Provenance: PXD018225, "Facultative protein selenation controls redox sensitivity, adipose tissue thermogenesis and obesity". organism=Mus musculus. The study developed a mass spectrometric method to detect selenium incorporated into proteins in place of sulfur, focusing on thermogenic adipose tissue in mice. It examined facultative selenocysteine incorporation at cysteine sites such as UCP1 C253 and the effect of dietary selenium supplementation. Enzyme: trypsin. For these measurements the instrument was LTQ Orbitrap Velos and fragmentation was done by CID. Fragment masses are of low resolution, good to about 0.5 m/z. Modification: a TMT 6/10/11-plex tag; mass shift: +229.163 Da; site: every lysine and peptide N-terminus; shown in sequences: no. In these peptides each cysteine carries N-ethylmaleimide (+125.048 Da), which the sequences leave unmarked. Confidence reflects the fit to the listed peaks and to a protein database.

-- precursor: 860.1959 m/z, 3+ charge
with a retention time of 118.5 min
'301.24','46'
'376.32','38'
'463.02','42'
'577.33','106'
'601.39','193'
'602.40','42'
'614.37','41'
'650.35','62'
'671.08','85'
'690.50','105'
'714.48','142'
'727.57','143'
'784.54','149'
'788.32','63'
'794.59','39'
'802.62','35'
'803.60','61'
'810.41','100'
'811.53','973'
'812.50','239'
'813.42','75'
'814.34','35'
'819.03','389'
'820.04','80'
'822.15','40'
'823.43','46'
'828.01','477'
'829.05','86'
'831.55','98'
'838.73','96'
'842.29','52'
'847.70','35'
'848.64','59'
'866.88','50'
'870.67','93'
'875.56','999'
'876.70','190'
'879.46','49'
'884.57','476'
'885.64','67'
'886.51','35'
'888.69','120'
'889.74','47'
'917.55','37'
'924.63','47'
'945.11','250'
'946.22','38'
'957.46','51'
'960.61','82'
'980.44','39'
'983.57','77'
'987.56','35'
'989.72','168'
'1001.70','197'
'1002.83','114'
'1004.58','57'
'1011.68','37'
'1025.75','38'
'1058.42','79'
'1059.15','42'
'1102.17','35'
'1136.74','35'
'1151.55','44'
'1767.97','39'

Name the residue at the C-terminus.
Lysine, i.e. K.

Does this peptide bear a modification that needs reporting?
None to report.

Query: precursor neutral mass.
The m/z less the proton mass (1.00728), all multiplied by 3, is 2577.566 Da.

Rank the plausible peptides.
IKDALCLINSIPLPQK, near certain

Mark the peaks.
y1 = 376.32 | y3 = 601.39 | y3(2+) = 301.24 | y4 = 714.48 | y5 = 811.53 | y6 = 924.63 | y6(2+) = 463.02 | y7 = 1011.68 | b6(2+) = 614.37 | b7(2+) = 671.08 | b8(2+) = 727.57 | b9(2+) = 784.54 | b10(2+) = 828.01 | b11 = 1767.97 | b11(2+) = 884.57 | b13(2+) = 989.72 | b15(2+) = 1102.17 | y5-NH3 = 794.59 | b10-H2O(2+) = 819.03 | b11-H2O(2+) = 875.56 | y3 isotope = 602.40 | y5 isotope = 812.50

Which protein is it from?
Intermembrane lipid transfer protein VPS13C (Vps13c, Q8BX70), residues 821 to 836.